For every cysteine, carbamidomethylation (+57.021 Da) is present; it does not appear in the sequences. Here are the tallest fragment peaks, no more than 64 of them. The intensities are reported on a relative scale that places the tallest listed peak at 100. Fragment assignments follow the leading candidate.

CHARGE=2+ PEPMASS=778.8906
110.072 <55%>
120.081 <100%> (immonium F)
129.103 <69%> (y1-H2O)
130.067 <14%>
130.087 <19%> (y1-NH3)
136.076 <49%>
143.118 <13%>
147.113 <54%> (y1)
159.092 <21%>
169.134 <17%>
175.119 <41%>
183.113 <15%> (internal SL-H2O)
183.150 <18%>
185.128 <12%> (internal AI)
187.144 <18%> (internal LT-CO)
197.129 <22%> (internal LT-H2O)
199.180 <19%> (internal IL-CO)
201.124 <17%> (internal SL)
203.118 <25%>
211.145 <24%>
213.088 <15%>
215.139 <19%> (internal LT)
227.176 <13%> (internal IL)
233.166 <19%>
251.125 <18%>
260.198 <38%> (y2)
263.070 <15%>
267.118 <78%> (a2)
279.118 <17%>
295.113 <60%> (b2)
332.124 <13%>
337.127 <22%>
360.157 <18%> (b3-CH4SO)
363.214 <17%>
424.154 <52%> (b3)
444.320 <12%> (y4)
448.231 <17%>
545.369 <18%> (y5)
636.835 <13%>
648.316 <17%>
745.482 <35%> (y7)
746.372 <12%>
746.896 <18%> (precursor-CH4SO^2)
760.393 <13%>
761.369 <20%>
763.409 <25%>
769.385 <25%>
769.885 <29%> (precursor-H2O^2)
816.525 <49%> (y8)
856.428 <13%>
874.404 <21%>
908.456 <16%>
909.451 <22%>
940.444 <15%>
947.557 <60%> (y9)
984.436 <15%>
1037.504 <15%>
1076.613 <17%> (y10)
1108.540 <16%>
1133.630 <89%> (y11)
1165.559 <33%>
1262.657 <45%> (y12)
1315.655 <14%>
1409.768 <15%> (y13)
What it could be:
#1 M(ox)FEGEMASLTAILK (confidence 0.99)
Mods: oxidation on M1 | Chemical formula: C68H113N15O22S2 | Protein's organism: Homo sapiens | Measured neutral mass: 1555.767 Da

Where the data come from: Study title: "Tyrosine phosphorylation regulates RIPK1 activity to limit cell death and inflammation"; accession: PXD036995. This one is from Homo sapiens. Peptides were produced with trypsin as the protease. Note that the data were acquired on Orbitrap Fusion with HCD fragmentation.